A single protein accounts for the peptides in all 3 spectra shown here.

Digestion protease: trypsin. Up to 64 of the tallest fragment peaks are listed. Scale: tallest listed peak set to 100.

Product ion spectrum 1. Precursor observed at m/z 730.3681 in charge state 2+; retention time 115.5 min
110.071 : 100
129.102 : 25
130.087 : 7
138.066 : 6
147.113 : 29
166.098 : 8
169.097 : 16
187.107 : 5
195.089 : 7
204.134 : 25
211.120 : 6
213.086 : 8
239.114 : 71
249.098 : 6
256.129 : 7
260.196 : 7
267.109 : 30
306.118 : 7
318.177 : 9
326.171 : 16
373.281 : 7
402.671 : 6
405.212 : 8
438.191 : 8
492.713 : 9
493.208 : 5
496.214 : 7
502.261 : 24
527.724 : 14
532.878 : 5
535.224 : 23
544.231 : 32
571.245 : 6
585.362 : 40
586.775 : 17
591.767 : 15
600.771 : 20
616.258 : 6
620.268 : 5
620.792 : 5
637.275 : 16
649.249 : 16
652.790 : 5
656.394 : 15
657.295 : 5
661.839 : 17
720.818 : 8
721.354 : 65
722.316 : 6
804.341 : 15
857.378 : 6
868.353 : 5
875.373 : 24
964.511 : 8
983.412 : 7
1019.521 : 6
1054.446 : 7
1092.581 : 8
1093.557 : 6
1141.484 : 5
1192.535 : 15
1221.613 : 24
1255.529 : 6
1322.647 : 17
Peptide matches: {"HTEGAGGGHAPDIIK": "very high"}
Fragment matches:
110.07 → imm. H
129.10 → y1-H2O
130.09 → y1-NH3
147.11 → y1
169.10 → internal AP
195.09 → internal GH
211.12 → a2
213.09 → internal PD
239.11 → b2
260.20 → y2
326.17 → internal PDI
373.28 → y3
402.67 → b9++
438.19 → b10++
496.21 → b5
535.22 → b6-H2O
544.23 → b12++
585.36 → y5
591.77 → b13-H2O++
600.77 → b13++
656.39 → y6
661.84 → y14++
721.35 → precursor-H2O++
804.34 → b9
857.38 → b10-H2O
875.37 → b10
964.51 → y10
1092.58 → y12
1221.61 → y13
1322.65 → y14

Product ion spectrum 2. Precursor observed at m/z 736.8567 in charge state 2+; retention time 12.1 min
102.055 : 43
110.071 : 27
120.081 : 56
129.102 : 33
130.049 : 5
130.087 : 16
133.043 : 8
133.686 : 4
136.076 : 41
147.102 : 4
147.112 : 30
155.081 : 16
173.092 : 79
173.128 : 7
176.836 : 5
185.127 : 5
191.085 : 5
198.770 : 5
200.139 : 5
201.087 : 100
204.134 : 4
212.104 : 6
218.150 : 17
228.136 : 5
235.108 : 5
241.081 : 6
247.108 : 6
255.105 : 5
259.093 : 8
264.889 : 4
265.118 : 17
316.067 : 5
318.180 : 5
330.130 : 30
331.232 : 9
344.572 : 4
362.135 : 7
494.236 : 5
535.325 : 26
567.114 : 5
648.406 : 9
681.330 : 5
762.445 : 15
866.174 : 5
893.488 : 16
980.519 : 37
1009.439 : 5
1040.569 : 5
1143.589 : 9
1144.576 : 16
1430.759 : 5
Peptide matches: {"AEEYSMNLGFLAK": "very high"}
Fragment matches:
102.06 → imm. E
120.08 → imm. F
129.10 → y1-H2O
130.09 → y1-NH3
136.08 → imm. Y
147.11 → y1
173.09 → a2
185.13 → internal LA
200.14 → y2-H2O
201.09 → b2
218.15 → y2
241.08 → internal EE-H2O
259.09 → internal EE
318.18 → internal LGF
330.13 → b3
331.23 → y3
535.33 → y5
648.41 → y6
762.45 → y7
893.49 → y8
980.52 → y9
1143.59 → y10

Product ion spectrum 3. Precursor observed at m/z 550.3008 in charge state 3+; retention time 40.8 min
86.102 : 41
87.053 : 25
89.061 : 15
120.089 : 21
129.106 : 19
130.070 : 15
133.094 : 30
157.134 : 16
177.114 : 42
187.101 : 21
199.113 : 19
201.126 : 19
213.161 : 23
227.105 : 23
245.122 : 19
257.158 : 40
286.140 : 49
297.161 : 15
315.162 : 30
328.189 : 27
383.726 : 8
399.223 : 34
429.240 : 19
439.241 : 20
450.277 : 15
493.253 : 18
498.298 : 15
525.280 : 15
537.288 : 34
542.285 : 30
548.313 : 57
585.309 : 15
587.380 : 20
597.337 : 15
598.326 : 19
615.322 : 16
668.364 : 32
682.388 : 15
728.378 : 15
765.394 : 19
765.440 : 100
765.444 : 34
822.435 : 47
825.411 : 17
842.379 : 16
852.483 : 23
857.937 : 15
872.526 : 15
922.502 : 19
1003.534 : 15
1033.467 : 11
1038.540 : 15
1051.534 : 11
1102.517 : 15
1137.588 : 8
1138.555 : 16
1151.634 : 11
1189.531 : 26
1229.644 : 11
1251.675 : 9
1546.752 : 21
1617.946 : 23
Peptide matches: {"VADLVLWSPAFFGVK": "very high"}
Fragment matches:
286.14 → b3
328.19 → internal DLV
399.22 → b4
450.28 → y4
498.30 → b5
597.34 → y5
668.36 → y6
682.39 → y12++
765.44 → y7
1038.54 → y9
1151.63 → y10

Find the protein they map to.
Urease subunit beta (ureB, P69996, Helicobacter pylori).

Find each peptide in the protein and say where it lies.
AEEYSMNLGFLAK (186-198), HTEGAGGGHAPDIIK (274-288), VADLVLWSPAFFGVK (431-445).

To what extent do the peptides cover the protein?
The coverage comes to 43 of 569 residues, or 8%.